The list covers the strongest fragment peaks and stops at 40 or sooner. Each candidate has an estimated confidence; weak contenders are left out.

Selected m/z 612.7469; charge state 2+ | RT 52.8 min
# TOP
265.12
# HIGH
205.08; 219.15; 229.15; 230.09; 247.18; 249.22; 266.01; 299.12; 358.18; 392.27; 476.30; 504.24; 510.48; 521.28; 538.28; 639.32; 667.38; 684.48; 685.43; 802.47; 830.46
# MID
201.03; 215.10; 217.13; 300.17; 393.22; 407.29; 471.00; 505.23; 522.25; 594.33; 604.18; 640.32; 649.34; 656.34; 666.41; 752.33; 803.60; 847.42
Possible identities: {"YYGGNEYIDM": "moderate"}
Precursor neutral mass: 1223.479 Da
Labelled peaks: 247.18 (y2-H2O); 265.12 (y2); 299.12 (a2); 538.28 (b5-NH3); 666.41 (b6-H2O); 667.38 (b6-NH3); 684.48 (b6); 685.43 (b6+i); 830.46 (b7-NH3); 847.42 (b7)

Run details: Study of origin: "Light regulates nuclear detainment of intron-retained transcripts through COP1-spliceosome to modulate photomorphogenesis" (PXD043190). Sample origin: Arabidopsis thaliana. Conditions of this sample: genotype: DCS4 overexpression (Flag tag); treatment: immunoprecipitation bait DCS4 (Flag tag). Digested with trypsin. Spectra were recorded on Orbitrap Fusion using HCD fragmentation. MS2 resolution: low (0.5 m/z tolerance).